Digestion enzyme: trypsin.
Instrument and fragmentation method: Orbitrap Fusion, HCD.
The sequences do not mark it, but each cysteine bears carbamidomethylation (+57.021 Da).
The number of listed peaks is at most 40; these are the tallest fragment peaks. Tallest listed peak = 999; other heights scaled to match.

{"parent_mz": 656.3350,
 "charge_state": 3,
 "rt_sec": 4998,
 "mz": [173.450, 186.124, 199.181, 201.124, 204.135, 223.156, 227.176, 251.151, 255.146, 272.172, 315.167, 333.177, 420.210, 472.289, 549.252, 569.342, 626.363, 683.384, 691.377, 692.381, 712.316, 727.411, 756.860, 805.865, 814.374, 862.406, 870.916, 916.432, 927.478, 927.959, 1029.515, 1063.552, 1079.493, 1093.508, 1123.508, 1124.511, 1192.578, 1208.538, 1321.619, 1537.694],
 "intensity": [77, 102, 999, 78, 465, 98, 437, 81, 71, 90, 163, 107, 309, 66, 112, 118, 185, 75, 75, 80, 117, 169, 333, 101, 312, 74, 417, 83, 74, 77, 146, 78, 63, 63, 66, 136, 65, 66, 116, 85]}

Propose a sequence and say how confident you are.
- ILLN[Deamidated]GRLQMSQYESEGK (prob. 0.98)

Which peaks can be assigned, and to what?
[(204.135, "y2+"), (333.177, "y3+"), (420.210, "y4+"), (549.252, "y5+"), (712.316, "y6+"), (756.860, "y13++"), (814.374, "y14++"), (870.916, "y15++"), (227.176, "b2+"), (186.124, "y2-H2O+"), (315.167, "y3-H2O+"), (805.865, "y14-NH3++"), (862.406, "y15-NH3++"), (199.181, "a2+")]

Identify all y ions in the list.
y2, y3, y4, y5, y6, y13, y14 and y15.